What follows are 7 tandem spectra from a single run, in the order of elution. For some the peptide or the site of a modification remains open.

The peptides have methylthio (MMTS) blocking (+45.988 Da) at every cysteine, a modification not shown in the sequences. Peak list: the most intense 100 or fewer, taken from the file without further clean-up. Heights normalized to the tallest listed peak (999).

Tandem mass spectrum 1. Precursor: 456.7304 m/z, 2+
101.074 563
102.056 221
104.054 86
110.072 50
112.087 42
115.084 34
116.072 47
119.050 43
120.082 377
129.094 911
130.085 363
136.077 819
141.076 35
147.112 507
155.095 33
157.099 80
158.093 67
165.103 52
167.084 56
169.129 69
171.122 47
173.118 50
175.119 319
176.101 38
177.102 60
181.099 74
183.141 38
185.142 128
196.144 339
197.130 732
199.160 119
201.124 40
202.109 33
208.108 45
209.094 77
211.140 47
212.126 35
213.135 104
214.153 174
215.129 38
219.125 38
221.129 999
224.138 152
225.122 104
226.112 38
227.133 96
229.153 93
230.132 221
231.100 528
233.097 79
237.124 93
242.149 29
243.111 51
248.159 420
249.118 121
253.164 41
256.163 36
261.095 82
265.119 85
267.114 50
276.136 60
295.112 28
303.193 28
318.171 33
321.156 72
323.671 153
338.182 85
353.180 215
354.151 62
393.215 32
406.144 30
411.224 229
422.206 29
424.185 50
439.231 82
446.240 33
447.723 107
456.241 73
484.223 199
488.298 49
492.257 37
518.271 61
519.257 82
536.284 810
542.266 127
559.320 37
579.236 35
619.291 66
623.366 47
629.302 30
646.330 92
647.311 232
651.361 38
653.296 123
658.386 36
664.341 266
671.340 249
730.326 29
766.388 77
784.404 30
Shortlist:
#1 TFQPTYR (strong)
Annotated peaks: [(112.087, "immonium R-NH3"), (120.082, "immonium F"), (136.077, "immonium Y"), (158.093, "y1-NH3"), (175.119, "y1"), (221.129, "a2"), (321.156, "y2-NH3"), (323.671, "y5-H2O++"), (338.182, "y2"), (422.206, "y3-NH3"), (439.231, "y3"), (447.723, "parent-H2O++"), (518.271, "y4-H2O"), (519.257, "y4-NH3"), (536.284, "y4"), (646.330, "y5-H2O"), (647.311, "y5-NH3"), (664.341, "y5")]

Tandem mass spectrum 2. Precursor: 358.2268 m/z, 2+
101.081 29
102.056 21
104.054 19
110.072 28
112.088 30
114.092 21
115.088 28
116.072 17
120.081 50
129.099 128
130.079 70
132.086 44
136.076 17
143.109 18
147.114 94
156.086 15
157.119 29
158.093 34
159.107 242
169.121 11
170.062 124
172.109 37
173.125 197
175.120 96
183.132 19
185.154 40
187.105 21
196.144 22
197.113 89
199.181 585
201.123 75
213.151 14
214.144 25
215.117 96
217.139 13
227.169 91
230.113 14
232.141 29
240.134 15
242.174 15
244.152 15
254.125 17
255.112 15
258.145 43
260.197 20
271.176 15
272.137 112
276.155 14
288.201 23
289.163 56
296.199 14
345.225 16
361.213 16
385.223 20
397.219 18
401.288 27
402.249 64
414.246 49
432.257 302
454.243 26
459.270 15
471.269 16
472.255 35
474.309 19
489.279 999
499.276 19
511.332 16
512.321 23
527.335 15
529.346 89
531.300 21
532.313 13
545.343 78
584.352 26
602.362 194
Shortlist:
#1 ILSLGGR (very strong)
Annotated peaks: [(112.088, "immonium R-NH3"), (158.093, "y1-NH3"), (175.120, "y1"), (199.181, "a2"), (201.123, "LS internal"), (215.117, "y2-NH3"), (232.141, "y2"), (240.134, "SLG-H2O internal"), (258.145, "SLG internal"), (272.137, "y3-NH3"), (289.163, "y3"), (296.199, "b3-H2O"), (385.223, "y4-NH3"), (402.249, "y4"), (471.269, "y5-H2O"), (472.255, "y5-NH3"), (489.279, "y5"), (584.352, "y6-H2O"), (602.362, "y6")]

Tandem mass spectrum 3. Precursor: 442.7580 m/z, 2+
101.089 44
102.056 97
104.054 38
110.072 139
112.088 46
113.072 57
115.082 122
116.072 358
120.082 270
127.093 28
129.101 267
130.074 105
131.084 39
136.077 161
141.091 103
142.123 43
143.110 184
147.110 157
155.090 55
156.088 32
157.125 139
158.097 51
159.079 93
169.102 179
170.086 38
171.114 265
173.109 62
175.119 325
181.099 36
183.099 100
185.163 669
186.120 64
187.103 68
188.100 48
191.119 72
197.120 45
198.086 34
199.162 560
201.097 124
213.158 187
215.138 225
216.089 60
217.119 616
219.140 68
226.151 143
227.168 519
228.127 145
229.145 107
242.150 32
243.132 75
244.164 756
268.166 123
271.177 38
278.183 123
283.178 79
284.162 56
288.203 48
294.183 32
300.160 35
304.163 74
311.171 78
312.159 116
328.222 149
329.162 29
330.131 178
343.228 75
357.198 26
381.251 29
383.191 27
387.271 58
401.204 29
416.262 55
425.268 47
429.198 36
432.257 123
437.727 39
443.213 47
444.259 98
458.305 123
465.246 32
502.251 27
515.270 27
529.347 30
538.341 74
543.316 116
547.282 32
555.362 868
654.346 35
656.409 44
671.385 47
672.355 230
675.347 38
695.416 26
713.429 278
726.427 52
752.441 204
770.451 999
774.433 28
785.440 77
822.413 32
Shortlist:
#1 VLEAEVPK (moderate)
Annotated peaks: [(129.101, "y1-H2O"), (147.110, "y1"), (185.163, "a2"), (213.158, "b2"), (228.127, "y4-NH3++"), (244.164, "y2"), (343.228, "y3"), (543.316, "y5"), (654.346, "y6-H2O"), (672.355, "y6"), (785.440, "y7")]

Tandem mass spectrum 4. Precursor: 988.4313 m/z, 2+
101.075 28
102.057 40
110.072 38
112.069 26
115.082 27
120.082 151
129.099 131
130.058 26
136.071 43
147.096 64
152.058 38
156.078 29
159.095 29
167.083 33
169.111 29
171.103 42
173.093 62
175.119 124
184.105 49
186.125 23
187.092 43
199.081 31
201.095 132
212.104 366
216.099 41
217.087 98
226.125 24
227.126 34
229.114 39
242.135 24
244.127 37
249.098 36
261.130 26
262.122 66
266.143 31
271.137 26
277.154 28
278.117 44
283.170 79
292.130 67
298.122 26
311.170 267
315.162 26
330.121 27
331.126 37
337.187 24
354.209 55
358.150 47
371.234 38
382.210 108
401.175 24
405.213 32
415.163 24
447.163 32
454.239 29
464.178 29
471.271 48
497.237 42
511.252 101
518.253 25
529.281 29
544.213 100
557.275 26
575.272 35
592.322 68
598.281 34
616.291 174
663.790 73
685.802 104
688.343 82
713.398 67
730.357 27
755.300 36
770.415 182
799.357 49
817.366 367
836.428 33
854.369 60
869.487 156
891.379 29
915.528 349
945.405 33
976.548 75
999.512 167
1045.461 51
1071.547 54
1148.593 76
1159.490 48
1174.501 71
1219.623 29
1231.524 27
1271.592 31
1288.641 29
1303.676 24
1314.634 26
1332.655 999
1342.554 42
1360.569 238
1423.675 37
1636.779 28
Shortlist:
#1 KGESSQAEPMEGEPNVAES (strong)
Annotated peaks: [(186.125, "b2"), (315.162, "b3"), (598.281, "y6-H2O"), (616.291, "y6"), (799.357, "b8-H2O"), (817.366, "b8"), (1045.461, "b10"), (1159.490, "y11"), (1174.501, "b11"), (1231.524, "b12"), (1342.554, "b13-H2O"), (1360.569, "b13")]

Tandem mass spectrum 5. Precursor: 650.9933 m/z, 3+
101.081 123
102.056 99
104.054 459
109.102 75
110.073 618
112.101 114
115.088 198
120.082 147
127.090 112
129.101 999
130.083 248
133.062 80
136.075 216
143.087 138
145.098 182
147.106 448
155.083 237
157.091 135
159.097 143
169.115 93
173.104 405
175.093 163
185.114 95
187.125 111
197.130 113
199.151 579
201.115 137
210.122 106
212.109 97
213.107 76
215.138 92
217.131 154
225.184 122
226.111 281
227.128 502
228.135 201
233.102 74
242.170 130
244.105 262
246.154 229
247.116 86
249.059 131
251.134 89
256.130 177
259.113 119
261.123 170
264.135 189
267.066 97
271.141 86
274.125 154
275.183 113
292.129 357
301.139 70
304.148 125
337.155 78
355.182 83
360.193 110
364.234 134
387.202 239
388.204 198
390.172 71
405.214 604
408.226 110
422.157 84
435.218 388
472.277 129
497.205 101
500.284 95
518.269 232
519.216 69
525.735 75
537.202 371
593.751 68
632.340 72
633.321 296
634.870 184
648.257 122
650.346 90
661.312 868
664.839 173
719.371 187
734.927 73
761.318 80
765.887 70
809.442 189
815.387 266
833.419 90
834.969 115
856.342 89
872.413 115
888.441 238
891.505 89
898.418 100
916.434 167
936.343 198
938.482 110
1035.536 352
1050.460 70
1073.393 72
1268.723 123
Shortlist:
#1 RFMPEPGTPEYEELKK (strong)
Annotated peaks: [(102.056, "immonium E"), (104.054, "immonium M"), (120.082, "immonium F"), (129.101, "y1-H2O"), (136.075, "immonium Y"), (435.218, "b3"), (518.269, "y8++"), (633.321, "a5"), (661.312, "b5"), (809.442, "y6"), (815.387, "b7"), (888.441, "a8"), (898.418, "b8-H2O"), (916.434, "b8"), (938.482, "y7"), (1035.536, "y8")]

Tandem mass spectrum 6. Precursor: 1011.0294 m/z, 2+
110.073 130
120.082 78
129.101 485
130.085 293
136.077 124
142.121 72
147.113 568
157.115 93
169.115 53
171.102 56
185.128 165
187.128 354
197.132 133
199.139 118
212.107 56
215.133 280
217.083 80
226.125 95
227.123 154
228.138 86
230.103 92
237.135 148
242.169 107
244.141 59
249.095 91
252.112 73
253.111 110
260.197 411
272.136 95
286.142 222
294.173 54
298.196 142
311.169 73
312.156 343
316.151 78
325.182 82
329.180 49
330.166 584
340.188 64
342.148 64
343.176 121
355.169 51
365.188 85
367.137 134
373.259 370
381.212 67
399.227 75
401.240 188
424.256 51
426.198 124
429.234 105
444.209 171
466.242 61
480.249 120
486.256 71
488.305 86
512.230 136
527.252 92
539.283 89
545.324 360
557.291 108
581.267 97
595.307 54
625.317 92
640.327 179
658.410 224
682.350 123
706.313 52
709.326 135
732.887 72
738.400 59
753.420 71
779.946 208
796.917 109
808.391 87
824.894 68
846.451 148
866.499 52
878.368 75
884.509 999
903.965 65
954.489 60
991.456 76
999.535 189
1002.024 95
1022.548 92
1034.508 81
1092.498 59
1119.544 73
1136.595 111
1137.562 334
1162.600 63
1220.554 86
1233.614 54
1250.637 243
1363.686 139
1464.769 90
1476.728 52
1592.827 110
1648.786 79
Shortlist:
#1 VTVADARFCKPLDADLIK (moderate)
Annotated peaks: [(120.082, "immonium F"), (129.101, "y1-H2O"), (130.085, "y1-NH3"), (147.113, "y1"), (260.197, "y2"), (286.142, "VAD internal"), (486.256, "b5"), (488.305, "y4"), (539.283, "b6-H2O"), (557.291, "b6"), (581.267, "RFCK internal"), (625.317, "PLDADL internal"), (732.887, "y12++"), (824.894, "b15++"), (866.499, "y8-H2O"), (884.509, "y8"), (991.456, "b9-H2O"), (1002.024, "parent-H2O++"), (1119.544, "b10-H2O"), (1137.562, "b10"), (1464.769, "y12"), (1648.786, "b15")]

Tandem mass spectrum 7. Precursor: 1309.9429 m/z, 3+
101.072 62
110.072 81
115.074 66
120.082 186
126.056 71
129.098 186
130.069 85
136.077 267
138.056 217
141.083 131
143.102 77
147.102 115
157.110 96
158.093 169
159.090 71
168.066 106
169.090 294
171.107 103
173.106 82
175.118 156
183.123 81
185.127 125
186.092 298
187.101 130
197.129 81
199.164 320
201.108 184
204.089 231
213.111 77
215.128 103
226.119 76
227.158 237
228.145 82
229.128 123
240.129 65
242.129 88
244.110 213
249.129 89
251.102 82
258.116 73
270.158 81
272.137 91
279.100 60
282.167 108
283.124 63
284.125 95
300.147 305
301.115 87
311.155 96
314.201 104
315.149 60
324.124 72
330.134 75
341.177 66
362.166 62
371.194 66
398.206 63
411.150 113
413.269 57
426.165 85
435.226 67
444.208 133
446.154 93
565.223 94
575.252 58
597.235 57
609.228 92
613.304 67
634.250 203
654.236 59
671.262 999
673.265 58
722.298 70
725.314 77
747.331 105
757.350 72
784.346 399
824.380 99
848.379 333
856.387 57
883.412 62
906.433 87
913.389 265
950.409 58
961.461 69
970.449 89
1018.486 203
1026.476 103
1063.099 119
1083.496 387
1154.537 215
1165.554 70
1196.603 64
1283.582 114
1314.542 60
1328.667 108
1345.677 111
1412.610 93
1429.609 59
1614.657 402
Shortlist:
#1 LISPDGKENEIEVSDDQYILDAAEEAGLELPYSCR (strong)
Annotated peaks: [(101.072, "immonium Q"), (136.077, "immonium Y"), (157.110, "y1-H2O"), (158.093, "y1-NH3"), (175.118, "y1"), (279.100, "y4-NH3++"), (314.201, "b3"), (371.194, "LDAA internal"), (398.206, "PDGK internal"), (411.150, "y3"), (446.154, "SDDQ internal"), (654.236, "y5-NH3"), (671.262, "y5"), (784.346, "y6"), (913.389, "y7"), (1026.476, "y8"), (1083.496, "y9"), (1154.537, "y10"), (1196.603, "b11"), (1283.582, "y11"), (1412.610, "y12")]

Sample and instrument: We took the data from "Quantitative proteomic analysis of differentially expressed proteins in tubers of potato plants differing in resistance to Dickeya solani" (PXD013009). Source species: Solanum tuberosum. Sample conditions: material: tuber tissue. Digest: trypsin. The peptides were measured on Q Exactive.